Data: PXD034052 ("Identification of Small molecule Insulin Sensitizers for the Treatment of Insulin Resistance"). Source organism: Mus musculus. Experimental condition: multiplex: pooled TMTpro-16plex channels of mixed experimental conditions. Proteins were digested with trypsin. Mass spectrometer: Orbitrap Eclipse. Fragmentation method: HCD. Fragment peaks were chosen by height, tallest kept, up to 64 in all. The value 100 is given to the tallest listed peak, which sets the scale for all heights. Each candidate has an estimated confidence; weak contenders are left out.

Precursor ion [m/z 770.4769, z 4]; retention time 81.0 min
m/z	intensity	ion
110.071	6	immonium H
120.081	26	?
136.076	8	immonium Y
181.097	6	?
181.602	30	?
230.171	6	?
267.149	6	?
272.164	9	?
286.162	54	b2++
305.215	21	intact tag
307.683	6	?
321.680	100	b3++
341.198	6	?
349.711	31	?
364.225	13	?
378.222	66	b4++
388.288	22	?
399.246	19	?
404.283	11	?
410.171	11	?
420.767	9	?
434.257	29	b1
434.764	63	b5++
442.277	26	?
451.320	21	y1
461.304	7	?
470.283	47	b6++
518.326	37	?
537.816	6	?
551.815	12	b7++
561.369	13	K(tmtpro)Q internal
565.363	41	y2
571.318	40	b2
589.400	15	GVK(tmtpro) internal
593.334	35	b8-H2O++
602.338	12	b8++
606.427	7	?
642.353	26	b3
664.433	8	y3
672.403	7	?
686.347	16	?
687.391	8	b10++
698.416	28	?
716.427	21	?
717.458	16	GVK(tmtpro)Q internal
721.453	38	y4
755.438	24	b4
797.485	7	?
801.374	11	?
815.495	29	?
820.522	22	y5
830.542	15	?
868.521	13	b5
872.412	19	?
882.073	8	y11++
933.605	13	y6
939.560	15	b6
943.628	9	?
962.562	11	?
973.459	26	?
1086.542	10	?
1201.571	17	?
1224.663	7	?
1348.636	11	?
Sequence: (tmtpro)-EHALLAYTLGVK(tmtpro)QLIVGVNK(tmtpro) (prob. 0.99)
PTMs: a TMTpro tag on the N-terminus, a TMTpro tag on K12 and a TMTpro tag on K20 | Molecular formula: C124[13C]21H243N29[15N]6O36 | Calculated mass: 3077.8787 Da | Precursor error: -0.1 ppm | Bonds covered: 16 of 19 | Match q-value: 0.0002